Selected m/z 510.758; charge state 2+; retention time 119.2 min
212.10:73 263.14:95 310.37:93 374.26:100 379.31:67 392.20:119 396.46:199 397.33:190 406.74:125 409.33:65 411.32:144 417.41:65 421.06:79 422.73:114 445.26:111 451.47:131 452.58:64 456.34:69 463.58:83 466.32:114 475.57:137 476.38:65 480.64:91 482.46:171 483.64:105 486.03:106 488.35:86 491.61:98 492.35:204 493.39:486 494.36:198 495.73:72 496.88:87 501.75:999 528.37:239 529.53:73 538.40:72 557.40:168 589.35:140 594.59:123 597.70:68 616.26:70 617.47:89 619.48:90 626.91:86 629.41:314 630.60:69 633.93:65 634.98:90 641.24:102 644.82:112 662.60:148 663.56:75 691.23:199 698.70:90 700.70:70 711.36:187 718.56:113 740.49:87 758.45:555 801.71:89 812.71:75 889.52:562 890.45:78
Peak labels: prec-H2O 2+ at 501.75; b8 at 889.52; b7 at 758.45; y4 at 493.39; b6 at 629.41; b5 at 528.37; y4 isotope at 494.36; y6 at 711.36; y3 at 392.20; y3-H2O at 374.26; y2 at 263.14; b3 at 310.37; b7-H2O at 740.49; b8 isotope at 890.45; b5 isotope at 529.53; b6 isotope at 630.60; b4-H2O at 379.31
Top candidate: PLVSMTEML
Certainty: 99%
Modified residues: none; Backbone bonds with an ion: 5 of 8; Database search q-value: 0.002; Protein: Probable fructose-bisphosphate aldolase (fbaA, P13243); Taxon: Bacillus subtilis; Termini: one end was not made by the enzyme; Residues whose order the peaks leave open: P1-V3, S4-M5

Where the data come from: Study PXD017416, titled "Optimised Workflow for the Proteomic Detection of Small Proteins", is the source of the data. Biological source: Bacillus subtilis subsp. subtilis str. 168. Sample details: strain: 168 trp+; material: cells; extract: trypsin digest; method: LTQ Orbitrap Elite, CID. Protease used: trypsin. MS2 fragmentation method: CID. Fragments were measured at unit resolution, so match them within 0.5 m/z.